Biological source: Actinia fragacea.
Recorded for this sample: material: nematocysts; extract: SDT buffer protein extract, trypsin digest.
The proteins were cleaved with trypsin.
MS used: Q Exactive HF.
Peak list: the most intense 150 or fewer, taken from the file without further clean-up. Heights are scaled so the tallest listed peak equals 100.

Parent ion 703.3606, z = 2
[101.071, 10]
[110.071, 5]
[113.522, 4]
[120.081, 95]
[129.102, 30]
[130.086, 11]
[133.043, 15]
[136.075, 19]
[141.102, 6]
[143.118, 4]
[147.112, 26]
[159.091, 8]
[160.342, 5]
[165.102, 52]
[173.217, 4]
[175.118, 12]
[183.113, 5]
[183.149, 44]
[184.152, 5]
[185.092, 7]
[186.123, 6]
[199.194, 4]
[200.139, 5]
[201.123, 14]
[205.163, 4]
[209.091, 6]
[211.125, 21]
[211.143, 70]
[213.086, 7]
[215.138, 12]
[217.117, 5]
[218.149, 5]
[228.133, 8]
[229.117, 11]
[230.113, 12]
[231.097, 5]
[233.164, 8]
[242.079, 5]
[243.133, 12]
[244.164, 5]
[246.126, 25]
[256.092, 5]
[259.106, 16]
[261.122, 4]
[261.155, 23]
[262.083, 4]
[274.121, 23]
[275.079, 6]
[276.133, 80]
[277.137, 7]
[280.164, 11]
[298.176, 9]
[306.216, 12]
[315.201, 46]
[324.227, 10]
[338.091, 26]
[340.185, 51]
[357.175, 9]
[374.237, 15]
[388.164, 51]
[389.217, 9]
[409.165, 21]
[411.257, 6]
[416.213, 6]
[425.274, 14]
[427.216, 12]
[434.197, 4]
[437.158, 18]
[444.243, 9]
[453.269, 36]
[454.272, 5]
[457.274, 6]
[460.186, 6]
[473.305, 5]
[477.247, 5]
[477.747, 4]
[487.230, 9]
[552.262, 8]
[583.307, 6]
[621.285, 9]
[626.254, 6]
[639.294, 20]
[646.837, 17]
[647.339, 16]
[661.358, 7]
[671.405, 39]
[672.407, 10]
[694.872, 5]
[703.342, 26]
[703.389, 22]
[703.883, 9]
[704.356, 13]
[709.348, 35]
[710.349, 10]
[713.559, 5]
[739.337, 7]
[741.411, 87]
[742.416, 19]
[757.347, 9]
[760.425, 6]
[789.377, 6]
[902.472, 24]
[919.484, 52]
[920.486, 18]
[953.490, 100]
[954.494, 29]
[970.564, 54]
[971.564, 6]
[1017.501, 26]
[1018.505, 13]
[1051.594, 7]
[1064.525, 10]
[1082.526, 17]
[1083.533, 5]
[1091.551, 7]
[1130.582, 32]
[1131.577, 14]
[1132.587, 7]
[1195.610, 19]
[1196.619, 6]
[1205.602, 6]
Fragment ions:
y1 +K	147.112
y2 +N	261.155
y3 +I	374.237
y4 +V	473.305
y6 +PT	671.405
y8 +C[Carbamidomethyl]A	902.472
y9 +D	1017.501
y10 +L	1130.582
b2 +FQ	276.133
b3 +L	389.217
y1-H2O	129.102
y1-NH3	130.086
b2-NH3	259.106
PTV-H2O internal	280.164
PTV internal	298.176
QLD internal	357.175
PTVI internal	411.257
LDC[Carbamidomethyl]A internal	460.186
immonium Q	101.071
immonium F	120.081
immonium C(cam)	133.043
b2 13C	277.137
y6 13C	672.407
y9 13C	1018.505
y10 13C	1131.577
y10 13C2	1132.587
Likeliest peptide: FQLDC[Carbamidomethyl]APTVINK
Match confidence: very high
Elemental formula: C62H100N16O19S
Calculated monoisotopic mass: 1404.7071 Da
Precursor error: -0.3 ppm
Explained intensity: 27%
Bonds covered: 8 of 11
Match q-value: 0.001
Stretches of unproven order: F1-Q2, C5-A6, P7-T8